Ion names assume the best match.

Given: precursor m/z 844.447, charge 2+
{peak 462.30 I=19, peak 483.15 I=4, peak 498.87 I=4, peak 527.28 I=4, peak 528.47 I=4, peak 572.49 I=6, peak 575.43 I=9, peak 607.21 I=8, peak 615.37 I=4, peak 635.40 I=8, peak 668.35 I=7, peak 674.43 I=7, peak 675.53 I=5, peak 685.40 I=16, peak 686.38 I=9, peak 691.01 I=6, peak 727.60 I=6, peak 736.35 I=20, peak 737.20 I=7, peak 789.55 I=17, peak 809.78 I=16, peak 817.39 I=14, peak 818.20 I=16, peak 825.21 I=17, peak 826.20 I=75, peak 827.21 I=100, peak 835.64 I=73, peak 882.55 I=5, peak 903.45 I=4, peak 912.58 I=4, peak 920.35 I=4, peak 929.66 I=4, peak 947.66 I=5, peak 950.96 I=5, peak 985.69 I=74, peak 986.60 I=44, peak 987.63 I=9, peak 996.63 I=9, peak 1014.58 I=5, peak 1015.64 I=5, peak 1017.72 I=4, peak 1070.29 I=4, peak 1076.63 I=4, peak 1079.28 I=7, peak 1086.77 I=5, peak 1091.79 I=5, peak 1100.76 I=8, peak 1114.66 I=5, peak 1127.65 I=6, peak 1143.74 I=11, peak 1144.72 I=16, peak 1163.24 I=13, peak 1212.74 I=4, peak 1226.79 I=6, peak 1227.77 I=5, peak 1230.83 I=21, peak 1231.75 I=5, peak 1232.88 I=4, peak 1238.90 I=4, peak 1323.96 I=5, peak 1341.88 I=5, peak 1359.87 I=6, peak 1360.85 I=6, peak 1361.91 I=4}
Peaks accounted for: 462.30 (y4), 575.43 (y5 +L), 674.43 (y6 +V), 789.55 (y7 +D), 985.69 (y9 +PV), 1086.77 (y10 +T), 1143.74 (y11 +G), 572.49 (y11(2+)), 1230.83 (y12 +S), 1359.87 (y13 +E), 1014.58 (b10), 1226.79 (b12 +VL), 1212.74 (y12-18), 1341.88 (y13-18), 527.28 (b5-18), 685.40 (b7-18), 882.55 (b9-17), 996.63 (b10-18), 835.64 (parent-18(2+)), 986.60 (y9 iso1), 1227.77 (b12 iso1), 1231.75 (y12 iso1), 1360.85 (y13 iso1)
First choice: QSIESGTPVDVLSSLR
Certainty: about even
Lower-ranked matches: QSIESGTPVDVISSLR [about even]

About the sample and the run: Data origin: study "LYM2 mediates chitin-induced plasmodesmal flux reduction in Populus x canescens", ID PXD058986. The sample originates from Populus tremula x Populus alba. The sample: strain: INRA 717-1B4; material: leaf; extract: chitin bead affinity pull-down, SDS-PAGE gel slice in-gel tryptic digest. Enzyme: trypsin. Data were collected on LTQ Orbitrap Velos. Fragment tolerance: 0.5 m/z.